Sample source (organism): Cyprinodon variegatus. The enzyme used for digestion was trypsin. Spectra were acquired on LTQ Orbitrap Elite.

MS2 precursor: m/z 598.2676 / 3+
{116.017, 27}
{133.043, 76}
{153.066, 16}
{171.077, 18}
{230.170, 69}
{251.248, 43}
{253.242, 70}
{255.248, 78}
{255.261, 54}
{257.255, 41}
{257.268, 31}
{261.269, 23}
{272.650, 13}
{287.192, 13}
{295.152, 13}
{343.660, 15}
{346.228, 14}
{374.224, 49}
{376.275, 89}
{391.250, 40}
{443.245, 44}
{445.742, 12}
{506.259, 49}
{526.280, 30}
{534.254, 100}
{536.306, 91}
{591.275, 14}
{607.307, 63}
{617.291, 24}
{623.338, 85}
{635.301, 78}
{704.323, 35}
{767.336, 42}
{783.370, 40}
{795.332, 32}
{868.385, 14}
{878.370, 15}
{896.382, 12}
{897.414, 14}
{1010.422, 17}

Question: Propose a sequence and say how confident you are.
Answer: [+229.1629]-GSC[+57.0215]TC[+57.0215]TNC[+57.0215]SC[+57.0215]K[+229.1629] (99%)

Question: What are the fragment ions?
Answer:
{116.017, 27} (unknown)
{133.043, 76} (imm(C(cam)))
{153.066, 16} (unknown)
{171.077, 18} (unknown)
{230.170, 69} (tag ion)
{251.248, 43} (unknown)
{253.242, 70} (unknown)
{255.248, 78} (unknown)
{255.261, 54} (unknown)
{257.255, 41} (unknown)
{257.268, 31} (unknown)
{261.269, 23} (unknown)
{272.650, 13} (unknown)
{287.192, 13} (b(1))
{295.152, 13} (unknown)
{343.660, 15} (unknown)
{346.228, 14} (a(2))
{374.224, 49} (b(2))
{376.275, 89} (y(1))
{391.250, 40} (unknown)
{443.245, 44} (unknown)
{445.742, 12} (unknown)
{506.259, 49} (a(3))
{526.280, 30} (unknown)
{534.254, 100} (b(3))
{536.306, 91} (y(2))
{591.275, 14} (unknown)
{607.307, 63} (a(4))
{617.291, 24} (b(4)-H2O)
{623.338, 85} (y(3))
{635.301, 78} (b(4))
{704.323, 35} (unknown)
{767.336, 42} (a(5))
{783.370, 40} (y(4))
{795.332, 32} (b(5))
{868.385, 14} (a(6))
{878.370, 15} (b(6)-H2O)
{896.382, 12} (b(6))
{897.414, 14} (y(5))
{1010.422, 17} (b(7))

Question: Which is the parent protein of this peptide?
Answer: Metallothionein (A0A3Q2FS41), residues 15 to 25.

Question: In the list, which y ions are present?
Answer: y1, y2, y3, y4 and y5.

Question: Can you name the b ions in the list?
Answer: b1, b2, b3, b4, b5, b6 and b7.